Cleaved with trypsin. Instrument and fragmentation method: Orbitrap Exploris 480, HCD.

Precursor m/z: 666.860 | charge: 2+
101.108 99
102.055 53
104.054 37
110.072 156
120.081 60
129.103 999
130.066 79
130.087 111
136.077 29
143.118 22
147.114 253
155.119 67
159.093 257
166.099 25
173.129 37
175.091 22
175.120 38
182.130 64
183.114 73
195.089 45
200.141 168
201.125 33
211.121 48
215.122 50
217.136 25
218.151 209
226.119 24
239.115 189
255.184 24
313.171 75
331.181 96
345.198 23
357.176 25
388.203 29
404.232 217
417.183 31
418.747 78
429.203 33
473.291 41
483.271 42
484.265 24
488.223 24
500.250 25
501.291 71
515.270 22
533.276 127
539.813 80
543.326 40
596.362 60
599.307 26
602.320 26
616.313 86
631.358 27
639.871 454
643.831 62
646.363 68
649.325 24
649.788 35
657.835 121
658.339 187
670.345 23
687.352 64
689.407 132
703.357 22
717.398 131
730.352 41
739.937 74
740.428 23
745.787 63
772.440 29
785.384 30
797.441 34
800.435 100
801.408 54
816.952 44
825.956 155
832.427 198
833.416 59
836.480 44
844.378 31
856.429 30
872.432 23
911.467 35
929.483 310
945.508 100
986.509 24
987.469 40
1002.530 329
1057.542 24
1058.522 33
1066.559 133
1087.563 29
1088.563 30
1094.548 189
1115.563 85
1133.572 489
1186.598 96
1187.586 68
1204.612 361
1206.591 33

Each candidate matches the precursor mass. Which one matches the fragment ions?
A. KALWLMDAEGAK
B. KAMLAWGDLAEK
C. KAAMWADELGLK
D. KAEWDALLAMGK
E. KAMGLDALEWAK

The answer is E. Matched fragment ions of the b and y series: 9 for A, 9 for B, 5 for C, 6 for D and 21 for E.

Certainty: 99%
Assignments: [(101.108, "a1"), (102.055, "E immonium"), (104.054, "M immonium"), (129.103, "y1-H2O"), (130.087, "y1-NH3"), (147.114, "y1"), (159.093, "W immonium"), (182.130, "b2-H2O"), (183.114, "b2-NH3"), (200.141, "b2"), (201.125, "y2-NH3"), (218.151, "y2"), (313.171, "b3-H2O"), (331.181, "b3"), (357.176, "internal-GLDA"), (388.203, "b4"), (404.232, "y3"), (417.183, "internal-MGLD"), (429.203, "internal-DALE"), (473.291, "a5"), (484.265, "b5-NH3"), (500.250, "internal-ALEW"), (501.291, "b5"), (515.270, "y4-H2O"), (533.276, "y4"), (616.313, "b6"), (646.363, "y5"), (658.339, "prec-NH3^2"), (687.352, "b7"), (717.398, "y6"), (772.440, "a8"), (800.435, "b8"), (832.427, "y7"), (911.467, "b9-H2O"), (929.483, "b9"), (945.508, "y8"), (1002.530, "y9"), (1087.563, "a10"), (1088.563, "a10+i"), (1115.563, "b10"), (1133.572, "y10"), (1186.598, "b11"), (1187.586, "y11-NH3"), (1204.612, "y11")]